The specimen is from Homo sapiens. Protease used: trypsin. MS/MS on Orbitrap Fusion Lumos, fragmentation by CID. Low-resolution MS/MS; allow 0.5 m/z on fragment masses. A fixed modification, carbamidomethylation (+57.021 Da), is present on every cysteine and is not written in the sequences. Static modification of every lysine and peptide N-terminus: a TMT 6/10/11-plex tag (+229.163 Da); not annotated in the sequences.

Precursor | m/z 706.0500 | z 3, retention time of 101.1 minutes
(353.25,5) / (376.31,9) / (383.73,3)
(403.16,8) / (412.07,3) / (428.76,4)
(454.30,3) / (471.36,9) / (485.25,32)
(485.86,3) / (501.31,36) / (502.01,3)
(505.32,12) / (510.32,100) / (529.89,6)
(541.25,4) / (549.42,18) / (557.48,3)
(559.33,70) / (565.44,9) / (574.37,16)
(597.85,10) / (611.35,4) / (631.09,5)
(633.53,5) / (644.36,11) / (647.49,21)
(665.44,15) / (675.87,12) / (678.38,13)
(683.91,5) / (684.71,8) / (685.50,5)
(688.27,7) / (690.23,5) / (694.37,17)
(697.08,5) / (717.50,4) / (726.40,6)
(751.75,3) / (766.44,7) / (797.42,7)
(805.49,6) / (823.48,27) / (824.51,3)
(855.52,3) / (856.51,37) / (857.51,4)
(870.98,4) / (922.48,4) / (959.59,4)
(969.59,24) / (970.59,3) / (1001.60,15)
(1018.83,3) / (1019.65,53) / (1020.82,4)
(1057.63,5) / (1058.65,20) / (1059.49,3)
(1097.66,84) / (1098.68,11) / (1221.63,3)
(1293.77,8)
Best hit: LVDSPDIQPVGTCEK
Confidence: 99%
Also possible: none in contention
Explained intensity: 72%; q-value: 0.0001
Fragment ions:
(353.25,5) <?> / (376.31,9) <y1> / (383.73,3) <y4^2>
(403.16,8) <?> / (412.07,3) <?> / (428.76,4) <?>
(454.30,3) <?> / (471.36,9) <?> / (485.25,32) <b7^2>
(485.86,3) <?> / (501.31,36) <y7-18^2> / (502.01,3) <?>
(505.32,12) <y2> / (510.32,100) <y7^2> / (529.89,6) <?>
(541.25,4) <?> / (549.42,18) <b8^2> / (557.48,3) <b3>
(559.33,70) <?> / (565.44,9) <y8-18^2> / (574.37,16) <y8^2>
(597.85,10) <b9^2> / (611.35,4) <?> / (631.09,5) <y9^2>
(633.53,5) <?> / (644.36,11) <b4> / (647.49,21) <b10^2>
(665.44,15) <y3> / (675.87,12) <b11^2> / (678.38,13) <?>
(683.91,5) <?> / (684.71,8) <?> / (685.50,5) <?>
(688.27,7) <?> / (690.23,5) <?> / (694.37,17) <?>
(697.08,5) <?> / (717.50,4) <b12-18^2> / (726.40,6) <b12^2>
(751.75,3) <?> / (766.44,7) <y4> / (797.42,7) <b13-18^2>
(805.49,6) <y5-18> / (823.48,27) <y5> / (824.51,3) <y5 isotope>
(855.52,3) <?> / (856.51,37) <b6> / (857.51,4) <b6 isotope>
(870.98,4) <b14^2> / (922.48,4) <y6> / (959.59,4) <?>
(969.59,24) <b7> / (970.59,3) <b7 isotope> / (1001.60,15) <y7-18>
(1018.83,3) <?> / (1019.65,53) <y7> / (1020.82,4) <y7 isotope>
(1057.63,5) <?> / (1058.65,20) <?> / (1059.49,3) <?>
(1097.66,84) <b8> / (1098.68,11) <b8 isotope> / (1221.63,3) <?>
(1293.77,8) <b10>